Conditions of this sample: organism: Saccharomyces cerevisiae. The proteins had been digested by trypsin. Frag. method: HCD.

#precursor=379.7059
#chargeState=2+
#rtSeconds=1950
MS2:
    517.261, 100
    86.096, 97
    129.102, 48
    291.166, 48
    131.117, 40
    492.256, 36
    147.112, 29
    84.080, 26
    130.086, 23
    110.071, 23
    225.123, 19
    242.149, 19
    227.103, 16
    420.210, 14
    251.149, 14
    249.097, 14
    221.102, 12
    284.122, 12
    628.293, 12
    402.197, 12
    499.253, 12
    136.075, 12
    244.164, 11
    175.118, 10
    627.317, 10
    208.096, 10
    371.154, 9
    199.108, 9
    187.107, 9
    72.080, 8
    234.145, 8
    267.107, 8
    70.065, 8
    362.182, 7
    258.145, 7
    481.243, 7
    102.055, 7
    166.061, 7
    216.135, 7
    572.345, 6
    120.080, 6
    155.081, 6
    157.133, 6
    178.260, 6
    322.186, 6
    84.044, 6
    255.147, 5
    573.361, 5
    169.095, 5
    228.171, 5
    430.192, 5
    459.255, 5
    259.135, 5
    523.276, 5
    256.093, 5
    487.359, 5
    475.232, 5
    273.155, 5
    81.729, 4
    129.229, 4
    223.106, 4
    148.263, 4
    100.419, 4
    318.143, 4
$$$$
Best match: IQPEGSK
Confidence: 95%
PTMs: none
Formula: C32H55N9O12
Theoretical neutral mass: 757.3970 Da
Mass error: +0.3 ppm
Backbone bonds with an ion: 5 of 6
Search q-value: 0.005
Observed mass: 757.397 Da
Order not shown by the fragments: I1-Q2
Marked peaks:
| m/z | ion |
|---|---|
| 70.07 | immonium P |
| 84.04 | immonium E-H2O |
| 84.08 | immonium K-NH3 |
| 86.10 | immonium L/I |
| 102.06 | immonium E |
| 129.10 | y1-H2O |
| 130.09 | y1-NH3 |
| 147.11 | y1 |
| 199.11 | int(PE-CO) |
| 216.14 | y2-H2O |
| 225.12 | b2-NH3 |
| 227.10 | int(PE) |
| 234.15 | y2 |
| 242.15 | b2 |
| 259.14 | y5++ |
| 273.16 | y3-H2O |
| 284.12 | int(PEG) |
| 291.17 | y3 |
| 371.15 | int(PEGS) |
| 402.20 | y4-H2O |
| 420.21 | y4 |
| 499.25 | y5-H2O |
| 517.26 | y5 |
| 627.32 | y6-H2O |
| 628.29 | y6-NH3 |